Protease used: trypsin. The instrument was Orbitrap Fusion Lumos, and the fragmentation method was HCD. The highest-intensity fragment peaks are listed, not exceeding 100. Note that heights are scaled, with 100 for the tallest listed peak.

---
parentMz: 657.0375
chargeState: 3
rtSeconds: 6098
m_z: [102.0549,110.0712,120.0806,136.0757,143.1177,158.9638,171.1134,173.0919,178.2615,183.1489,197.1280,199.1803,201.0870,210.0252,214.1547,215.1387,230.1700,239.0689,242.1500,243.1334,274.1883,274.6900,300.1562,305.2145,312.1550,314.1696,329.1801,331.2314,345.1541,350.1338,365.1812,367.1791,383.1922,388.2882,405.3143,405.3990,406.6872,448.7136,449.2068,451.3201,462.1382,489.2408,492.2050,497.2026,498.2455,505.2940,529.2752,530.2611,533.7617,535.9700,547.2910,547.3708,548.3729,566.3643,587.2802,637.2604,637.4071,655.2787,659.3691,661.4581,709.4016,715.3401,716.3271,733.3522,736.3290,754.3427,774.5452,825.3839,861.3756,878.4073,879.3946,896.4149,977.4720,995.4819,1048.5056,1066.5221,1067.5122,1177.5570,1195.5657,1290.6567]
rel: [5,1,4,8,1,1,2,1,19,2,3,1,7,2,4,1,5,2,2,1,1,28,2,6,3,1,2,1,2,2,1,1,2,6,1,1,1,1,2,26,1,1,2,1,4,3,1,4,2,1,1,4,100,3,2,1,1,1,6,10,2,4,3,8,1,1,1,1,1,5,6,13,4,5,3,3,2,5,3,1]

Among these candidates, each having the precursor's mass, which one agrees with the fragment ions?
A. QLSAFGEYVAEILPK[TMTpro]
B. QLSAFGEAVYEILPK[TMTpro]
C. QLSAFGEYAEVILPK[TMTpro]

Candidate A, QLSAFGEYVAEILPK[TMTpro]. Matching b and y ions: 14 for A, 12 for B and 12 for C.

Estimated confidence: secure
Assigned peaks:
548.3729,y2
274.6900,y2²⁺
451.3201,y1
896.4149,b8
661.4581,y3
136.0757,imm. Y
733.3522,b7
201.0870,int AE
879.3946,b8-NH3
305.2145,intact tag
1177.5570,b11-H2O
995.4819,b9
878.4073,b8-H2O
102.0549,imm. E
530.2611,b5-NH3
214.1547,a2
715.3401,b7-H2O
977.4720,b9-H2O
120.0806,imm. F
716.3271,b7-NH3
1048.5056,b10-H2O
1066.5221,b10
1195.5657,b11
312.1550,b3-NH3
383.1922,b4-NH3
242.1500,b2
329.1801,b3
587.2802,b6-NH3
300.1562,int VAE
171.1134,int VA
449.2068,int GEYV
350.1338,int GEY
547.2910,b5
314.1696,int AEI
529.2752,b5-H2O
215.1387,int EI-CO
774.5452,y4
173.0919,int AE-CO
497.2026,int FGEY
243.1334,int EI
143.1177,int VA-CO
331.2314,y3²⁺